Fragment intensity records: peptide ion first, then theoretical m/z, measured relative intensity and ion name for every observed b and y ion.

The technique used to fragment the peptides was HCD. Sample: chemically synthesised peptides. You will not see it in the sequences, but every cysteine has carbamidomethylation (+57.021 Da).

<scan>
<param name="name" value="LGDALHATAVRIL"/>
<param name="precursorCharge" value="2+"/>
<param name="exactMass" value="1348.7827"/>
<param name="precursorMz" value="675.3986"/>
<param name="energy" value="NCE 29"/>
<peaks>
<peak mz="743.477" int="100" label="y7"/>
<peak mz="440.772" int="93" label="y8²⁺"/>
<peak mz="880.536" int="84" label="y8"/>
<peak mz="672.440" int="66" label="y6"/>
<peak mz="357.177" int="51" label="b4"/>
<peak mz="607.320" int="46" label="b6"/>
<peak mz="618.857" int="41" label="y12²⁺"/>
<peak mz="553.309" int="38" label="b11²⁺"/>
<peak mz="286.140" int="28" label="b3"/>
<peak mz="532.832" int="28" label="y10²⁺"/>
<peak mz="678.357" int="26" label="b7"/>
<peak mz="609.851" int="24" label="b12²⁺"/>
<peak mz="571.393" int="19" label="y5"/>
<peak mz="401.287" int="17" label="y3"/>
<peak mz="470.261" int="16" label="b5"/>
<peak mz="497.314" int="16" label="y9²⁺"/>
<peak mz="590.346" int="16" label="y11²⁺"/>
<peak mz="993.620" int="13" label="y9"/>
<peak mz="500.355" int="12" label="y4"/>
<peak mz="132.102" int="7" label="y1"/>
<peak mz="779.405" int="7" label="b8"/>
<peak mz="850.442" int="5" label="b9"/>
<peak mz="949.510" int="4" label="b10"/>
<peak mz="171.113" int="3" label="b2"/>
<peak mz="245.186" int="3" label="y2"/>
<peak mz="1064.657" int="2" label="y10"/>
<peak mz="1236.706" int="2" label="y12"/>
<peak mz="1179.684" int="1" label="y11"/>
</peaks>
</scan>

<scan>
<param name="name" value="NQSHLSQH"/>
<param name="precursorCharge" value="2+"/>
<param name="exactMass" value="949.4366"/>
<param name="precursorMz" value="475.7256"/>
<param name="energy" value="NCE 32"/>
<peaks>
<peak mz="156.077" int="100" label="y1"/>
<peak mz="708.342" int="41" label="y6"/>
<peak mz="371.167" int="40" label="y3"/>
<peak mz="484.251" int="29" label="y4"/>
<peak mz="243.109" int="27" label="b2"/>
<peak mz="467.200" int="24" label="b4"/>
<peak mz="621.310" int="20" label="y5"/>
<peak mz="580.284" int="13" label="b5"/>
<peak mz="354.675" int="10" label="y6²⁺"/>
<peak mz="795.374" int="10" label="b7"/>
<peak mz="311.159" int="9" label="y5²⁺"/>
<peak mz="667.316" int="9" label="b6"/>
<peak mz="284.135" int="8" label="y2"/>
</peaks>
</scan>

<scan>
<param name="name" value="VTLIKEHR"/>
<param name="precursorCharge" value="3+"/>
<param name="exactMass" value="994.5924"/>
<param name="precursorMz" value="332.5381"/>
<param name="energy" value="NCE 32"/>
<peaks>
<peak mz="175.119" int="100" label="y1"/>
<peak mz="569.315" int="91" label="y4"/>
<peak mz="682.399" int="59" label="y5"/>
<peak mz="312.178" int="55" label="y2"/>
<peak mz="441.220" int="42" label="y3"/>
<peak mz="285.161" int="12" label="y4²⁺"/>
<peak mz="341.703" int="9" label="y5²⁺"/>
<peak mz="201.123" int="7" label="b2"/>
<peak mz="398.245" int="4" label="y6²⁺"/>
<peak mz="448.769" int="3" label="y7²⁺"/>
</peaks>
</scan>

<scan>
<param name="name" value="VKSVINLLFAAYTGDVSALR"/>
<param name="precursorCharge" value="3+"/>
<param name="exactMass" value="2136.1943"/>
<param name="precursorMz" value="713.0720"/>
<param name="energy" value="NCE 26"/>
<peaks>
<peak mz="717.389" int="100" label="y7"/>
<peak mz="818.437" int="81" label="y8"/>
<peak mz="981.500" int="52" label="y9"/>
<peak mz="1052.537" int="26" label="y10"/>
<peak mz="660.367" int="24" label="y6"/>
<peak mz="1156.709" int="24" label="b11"/>
<peak mz="446.272" int="20" label="y4"/>
<peak mz="545.341" int="16" label="y5"/>
<peak mz="491.254" int="14" label="y9²⁺"/>
<peak mz="1123.574" int="14" label="y11"/>
<peak mz="867.566" int="13" label="b8"/>
<peak mz="754.482" int="12" label="b7"/>
<peak mz="1085.672" int="12" label="b10"/>
<peak mz="409.722" int="9" label="y8²⁺"/>
<peak mz="710.914" int="9" label="b13²⁺"/>
<peak mz="1014.635" int="9" label="b9"/>
<peak mz="1270.643" int="9" label="y12"/>
<peak mz="175.119" int="8" label="y1"/>
<peak mz="359.240" int="6" label="y3"/>
<peak mz="955.523" int="6" label="y18²⁺"/>
<peak mz="228.171" int="5" label="b2"/>
<peak mz="507.821" int="5" label="b9²⁺"/>
<peak mz="578.858" int="5" label="b11²⁺"/>
<peak mz="796.938" int="5" label="b15²⁺"/>
<peak mz="1319.772" int="5" label="b12"/>
<peak mz="527.355" int="3" label="b5"/>
<peak mz="635.825" int="3" label="y12²⁺"/>
<peak mz="641.398" int="3" label="b6"/>
<peak mz="862.473" int="3" label="y16²⁺"/>
<peak mz="912.007" int="3" label="y17²⁺"/>
<peak mz="288.203" int="2" label="y2"/>
<peak mz="315.203" int="2" label="b3"/>
<peak mz="434.287" int="2" label="b8²⁺"/>
<peak mz="543.340" int="2" label="b10²⁺"/>
<peak mz="846.472" int="2" label="b16²⁺"/>
</peaks>
</scan>

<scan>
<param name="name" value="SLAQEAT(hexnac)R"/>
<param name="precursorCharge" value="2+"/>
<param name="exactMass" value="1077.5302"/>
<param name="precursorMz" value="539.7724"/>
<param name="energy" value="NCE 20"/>
<peaks>
<peak mz="201.123" int="100" label="b2"/>
<peak mz="878.421" int="90" label="y6"/>
<peak mz="807.384" int="38" label="y5"/>
<peak mz="272.160" int="35" label="b3"/>
<peak mz="679.326" int="35" label="y4"/>
<peak mz="439.714" int="28" label="y6²⁺"/>
<peak mz="550.283" int="20" label="y3"/>
<peak mz="400.219" int="16" label="b4"/>
<peak mz="404.196" int="15" label="y5²⁺"/>
<peak mz="529.262" int="12" label="b5"/>
<peak mz="175.119" int="5" label="y1"/>
<peak mz="479.246" int="4" label="y2"/>
</peaks>
</scan>

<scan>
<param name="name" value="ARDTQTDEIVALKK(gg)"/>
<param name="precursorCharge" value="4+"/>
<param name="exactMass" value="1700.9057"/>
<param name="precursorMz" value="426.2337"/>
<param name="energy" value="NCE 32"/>
<peaks>
<peak mz="573.372" int="100" label="y4"/>
<peak mz="672.440" int="82" label="y5"/>
<peak mz="389.251" int="78" label="y2"/>
<peak mz="444.220" int="70" label="b4"/>
<peak mz="572.279" int="68" label="b5"/>
<peak mz="502.335" int="50" label="y3"/>
<peak mz="261.156" int="38" label="y1"/>
<peak mz="343.172" int="31" label="b3"/>
<peak mz="228.146" int="17" label="b2"/>
<peak mz="785.524" int="12" label="y6"/>
<peak mz="788.353" int="8" label="b7"/>
<peak mz="917.396" int="8" label="b8"/>
<peak mz="286.643" int="7" label="b5²⁺"/>
<peak mz="673.326" int="6" label="b6"/>
<peak mz="337.167" int="4" label="b6²⁺"/>
<peak mz="721.386" int="4" label="b13²⁺"/>
<peak mz="222.614" int="3" label="b4²⁺"/>
<peak mz="336.724" int="3" label="y5²⁺"/>
<peak mz="914.567" int="3" label="y7"/>
<peak mz="287.190" int="2" label="y4²⁺"/>
</peaks>
</scan>

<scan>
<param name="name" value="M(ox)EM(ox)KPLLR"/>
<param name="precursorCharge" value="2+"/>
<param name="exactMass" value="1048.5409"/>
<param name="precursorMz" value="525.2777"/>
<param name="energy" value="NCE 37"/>
<peaks>
<peak mz="498.340" int="100" label="y4"/>
<peak mz="626.435" int="24" label="y5"/>
<peak mz="175.119" int="22" label="y1"/>
<peak mz="277.085" int="12" label="b2"/>
<peak mz="773.470" int="9" label="y6"/>
<peak mz="387.239" int="6" label="y6²⁺"/>
<peak mz="288.203" int="4" label="y2"/>
<peak mz="401.287" int="4" label="y3"/>
<peak mz="249.674" int="3" label="y4²⁺"/>
<peak mz="424.121" int="3" label="b3"/>
<peak mz="451.760" int="3" label="y7²⁺"/>
<peak mz="902.513" int="3" label="y7"/>
<peak mz="313.721" int="2" label="y5²⁺"/>
</peaks>
</scan>

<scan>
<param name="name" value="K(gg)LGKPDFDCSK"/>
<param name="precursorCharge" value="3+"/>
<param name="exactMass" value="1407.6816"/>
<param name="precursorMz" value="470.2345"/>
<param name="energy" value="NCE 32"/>
<peaks>
<peak mz="868.351" int="100" label="y7"/>
<peak mz="583.779" int="40" label="y10²⁺"/>
<peak mz="434.679" int="38" label="y7²⁺"/>
<peak mz="527.237" int="35" label="y9²⁺"/>
<peak mz="656.271" int="29" label="y5"/>
<peak mz="394.175" int="19" label="y3"/>
<peak mz="771.298" int="19" label="y6"/>
<peak mz="509.202" int="13" label="y4"/>
<peak mz="147.113" int="7" label="y1"/>
<peak mz="356.229" int="7" label="b2"/>
<peak mz="498.726" int="7" label="y8²⁺"/>
<peak mz="1053.467" int="7" label="y9"/>
<peak mz="234.145" int="6" label="y2"/>
<peak mz="413.251" int="3" label="b3"/>
<peak mz="1166.551" int="3" label="y10"/>
<peak mz="996.445" int="2" label="y8"/>
<peak mz="377.216" int="1" label="b6²⁺"/>
<peak mz="508.264" int="1" label="b8²⁺"/>
<peak mz="541.346" int="1" label="b4"/>
</peaks>
</scan>

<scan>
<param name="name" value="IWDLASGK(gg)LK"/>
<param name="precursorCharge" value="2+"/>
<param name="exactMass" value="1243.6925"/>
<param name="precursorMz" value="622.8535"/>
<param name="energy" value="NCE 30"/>
<peaks>
<peak mz="945.536" int="100" label="y8"/>
<peak mz="717.425" int="48" label="y6"/>
<peak mz="415.198" int="44" label="b3"/>
<peak mz="646.388" int="36" label="y5"/>
<peak mz="830.509" int="29" label="y7"/>
<peak mz="300.171" int="26" label="b2"/>
<peak mz="1131.616" int="15" label="y9"/>
<peak mz="559.356" int="13" label="y4"/>
<peak mz="566.311" int="7" label="y9²⁺"/>
<peak mz="147.113" int="4" label="y1"/>
<peak mz="528.282" int="4" label="b4"/>
<peak mz="260.197" int="3" label="y2"/>
<peak mz="502.335" int="3" label="y3"/>
<peak mz="686.351" int="3" label="b6"/>
<peak mz="599.319" int="2" label="b5"/>
<peak mz="985.510" int="1" label="b8"/>
</peaks>
</scan>